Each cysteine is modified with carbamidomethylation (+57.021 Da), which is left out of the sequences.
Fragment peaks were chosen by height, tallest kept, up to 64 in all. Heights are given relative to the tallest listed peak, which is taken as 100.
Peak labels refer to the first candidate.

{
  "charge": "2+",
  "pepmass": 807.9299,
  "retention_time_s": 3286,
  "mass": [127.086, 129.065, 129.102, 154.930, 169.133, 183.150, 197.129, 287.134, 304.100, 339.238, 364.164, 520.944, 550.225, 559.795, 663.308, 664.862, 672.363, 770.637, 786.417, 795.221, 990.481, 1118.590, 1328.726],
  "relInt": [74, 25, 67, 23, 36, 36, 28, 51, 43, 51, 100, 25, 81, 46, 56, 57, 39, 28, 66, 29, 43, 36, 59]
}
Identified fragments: 364.164 is y3+ +CGK; 550.225 is y5+ +AD; 663.308 is y6+ +I; 990.481 is y9+ +DVI; 1118.590 is y10+ +K; 559.795 is y10++; 1328.726 is y12+ +PL; 664.862 is y12++; 129.102 is y1-H2O+; 339.238 is internal PLK
Matches:
#1 DK[Acetyl]PLKDVIIADCGK as its M+1 isotope (80%)
Neutral mass: 1613.845 Da (M+1 peak)

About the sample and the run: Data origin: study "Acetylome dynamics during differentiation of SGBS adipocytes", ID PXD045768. Sample: Homo sapiens. Protease used: trypsin. Instrument of acquisition: Q Exactive HF.